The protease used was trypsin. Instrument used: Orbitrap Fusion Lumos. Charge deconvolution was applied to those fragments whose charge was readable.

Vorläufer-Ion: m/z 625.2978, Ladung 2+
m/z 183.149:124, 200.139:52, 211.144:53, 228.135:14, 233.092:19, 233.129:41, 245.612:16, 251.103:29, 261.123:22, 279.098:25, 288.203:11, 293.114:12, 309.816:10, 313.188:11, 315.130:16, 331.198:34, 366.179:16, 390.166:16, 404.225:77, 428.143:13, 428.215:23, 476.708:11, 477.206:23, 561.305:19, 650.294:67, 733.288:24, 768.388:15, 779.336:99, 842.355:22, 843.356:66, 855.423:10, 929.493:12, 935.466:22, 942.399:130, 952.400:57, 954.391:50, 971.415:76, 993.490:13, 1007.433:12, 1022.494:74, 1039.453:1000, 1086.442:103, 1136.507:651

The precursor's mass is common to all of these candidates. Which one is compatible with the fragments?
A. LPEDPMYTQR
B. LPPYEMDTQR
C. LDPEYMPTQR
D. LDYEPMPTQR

B, that is, LPPYEMDTQR. Matched b and y ions stand at 4 for A, 7 for B, 2 for C and 2 for D.

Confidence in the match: confident
Explained peaks:
- a2, 183.149
- b2, 211.144
- int PY-CO, 233.129
- int PY, 261.123
- int YE, 293.114
- int PYE, 390.166
- y3, 404.225
- y5, 650.294
- int PPYEMD, 733.288
- y6, 779.336
- y7, 942.399
- y8, 1039.453
- y9, 1136.507